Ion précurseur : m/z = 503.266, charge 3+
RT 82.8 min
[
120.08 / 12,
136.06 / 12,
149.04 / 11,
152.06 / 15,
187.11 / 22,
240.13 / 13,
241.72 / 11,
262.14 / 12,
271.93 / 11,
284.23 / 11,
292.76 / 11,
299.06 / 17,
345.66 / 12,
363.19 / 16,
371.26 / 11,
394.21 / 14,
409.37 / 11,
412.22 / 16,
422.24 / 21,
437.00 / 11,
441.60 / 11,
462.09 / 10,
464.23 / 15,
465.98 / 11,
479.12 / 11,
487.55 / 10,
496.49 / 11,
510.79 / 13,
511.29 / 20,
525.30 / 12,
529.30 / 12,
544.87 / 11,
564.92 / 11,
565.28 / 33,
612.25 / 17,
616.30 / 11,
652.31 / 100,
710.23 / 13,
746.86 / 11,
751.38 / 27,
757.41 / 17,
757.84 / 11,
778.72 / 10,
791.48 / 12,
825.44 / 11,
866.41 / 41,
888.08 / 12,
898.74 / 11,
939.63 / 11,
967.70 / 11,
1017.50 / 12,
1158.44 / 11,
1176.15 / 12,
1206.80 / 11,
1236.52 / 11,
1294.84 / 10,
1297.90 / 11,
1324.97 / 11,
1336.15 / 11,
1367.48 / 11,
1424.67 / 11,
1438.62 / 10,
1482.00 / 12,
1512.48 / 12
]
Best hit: VSAASLLDVSTTTDK (99%)
Molecular formula: C63H110N16O26
Theoretical neutral mass: 1506.7777 Da
Cleavages seen: 9 of 14
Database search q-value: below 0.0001
Protein match: Oxygen-evolving enhancer protein 2, chloroplastic (PSBP, P11471)
Taxon: Chlamydomonas reinhardtii
Residues whose order the peaks leave open: V1-S2, A3-L6, D14-K15
Fragment annotation:
[
120.08 / 12 "unknown",
136.06 / 12 "unknown",
149.04 / 11 "unknown",
152.06 / 15 "unknown",
187.11 / 22 "b2",
240.13 / 13 "b3-H2O",
241.72 / 11 "unknown",
262.14 / 12 "y2",
271.93 / 11 "unknown",
284.23 / 11 "unknown",
292.76 / 11 "unknown",
299.06 / 17 "unknown",
345.66 / 12 "unknown",
363.19 / 16 "y3",
371.26 / 11 "unknown",
394.21 / 14 "unknown",
409.37 / 11 "unknown",
412.22 / 16 "unknown",
422.24 / 21 "unknown",
437.00 / 11 "unknown",
441.60 / 11 "unknown",
462.09 / 10 "unknown",
464.23 / 15 "y4",
465.98 / 11 "unknown",
479.12 / 11 "unknown",
487.55 / 10 "unknown",
496.49 / 11 "unknown",
510.79 / 13 "unknown",
511.29 / 20 "b6-H2O",
525.30 / 12 "unknown",
529.30 / 12 "b6",
544.87 / 11 "unknown",
564.92 / 11 "unknown",
565.28 / 33 "y5",
612.25 / 17 "unknown",
616.30 / 11 "unknown",
652.31 / 100 "y6",
710.23 / 13 "unknown",
746.86 / 11 "unknown",
751.38 / 27 "y7",
757.41 / 17 "b8",
757.84 / 11 "unknown",
778.72 / 10 "unknown",
791.48 / 12 "unknown",
825.44 / 11 "unknown",
866.41 / 41 "y8",
888.08 / 12 "unknown",
898.74 / 11 "unknown",
939.63 / 11 "unknown",
967.70 / 11 "unknown",
1017.50 / 12 "unknown",
1158.44 / 11 "unknown",
1176.15 / 12 "unknown",
1206.80 / 11 "unknown",
1236.52 / 11 "unknown",
1294.84 / 10 "unknown",
1297.90 / 11 "unknown",
1324.97 / 11 "unknown",
1336.15 / 11 "unknown",
1367.48 / 11 "unknown",
1424.67 / 11 "unknown",
1438.62 / 10 "unknown",
1482.00 / 12 "unknown",
1512.48 / 12 "unknown"
]

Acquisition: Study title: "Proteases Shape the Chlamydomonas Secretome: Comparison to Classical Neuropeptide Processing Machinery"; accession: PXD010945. Origin (species): Chlamydomonas reinhardtii. The sample: material: soluble secretome of mating gametes; extract: SDS-PAGE gel slice, tryptic digest. Proteins were proteolysed with trypsin. Measurements were performed with Orbitrap Fusion as the instrument.